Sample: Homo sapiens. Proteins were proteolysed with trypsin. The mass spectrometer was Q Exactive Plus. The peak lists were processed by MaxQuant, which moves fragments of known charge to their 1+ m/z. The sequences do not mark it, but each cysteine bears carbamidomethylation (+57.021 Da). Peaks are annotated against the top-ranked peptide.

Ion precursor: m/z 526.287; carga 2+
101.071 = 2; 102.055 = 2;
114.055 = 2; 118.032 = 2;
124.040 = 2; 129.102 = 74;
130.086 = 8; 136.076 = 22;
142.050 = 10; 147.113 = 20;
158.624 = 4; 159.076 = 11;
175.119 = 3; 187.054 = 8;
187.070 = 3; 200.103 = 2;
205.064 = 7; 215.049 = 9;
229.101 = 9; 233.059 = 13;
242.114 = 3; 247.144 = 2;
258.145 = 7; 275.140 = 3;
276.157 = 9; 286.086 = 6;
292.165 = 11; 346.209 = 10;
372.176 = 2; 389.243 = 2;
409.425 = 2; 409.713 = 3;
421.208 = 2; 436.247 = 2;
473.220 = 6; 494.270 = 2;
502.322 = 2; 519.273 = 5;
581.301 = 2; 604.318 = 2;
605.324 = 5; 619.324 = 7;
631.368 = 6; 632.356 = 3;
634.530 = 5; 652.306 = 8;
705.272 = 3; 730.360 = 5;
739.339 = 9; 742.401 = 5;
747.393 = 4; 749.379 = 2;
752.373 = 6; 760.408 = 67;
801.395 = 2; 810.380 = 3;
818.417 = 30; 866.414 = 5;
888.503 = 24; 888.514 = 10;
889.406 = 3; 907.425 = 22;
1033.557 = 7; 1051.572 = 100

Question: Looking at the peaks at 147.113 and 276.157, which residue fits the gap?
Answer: Subtraction gives 129.044, which matches the residue mass of glutamate (E) (129.043).

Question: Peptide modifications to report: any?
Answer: No reportable modification.

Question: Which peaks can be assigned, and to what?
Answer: y(1) +K (147.11), y(2) +E (276.16), y(3) +I (389.24), y(4) +L (502.32), y(5) +E (631.37), y(6) +E (760.41), y(7) +K (888.50), b(2) +YK (292.17), b(3) +E (421.21), y(1)-H2O (129.10), y(1)-NH3 (130.09), y(2)-H2O (258.15), y(6)-H2O (742.40), b(2)-NH3 (275.14), precursor (1051.57), internal EEL (372.18), immonium E (102.06), immonium Y (136.08)

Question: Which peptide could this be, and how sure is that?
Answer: YKEELIEK, probability 99%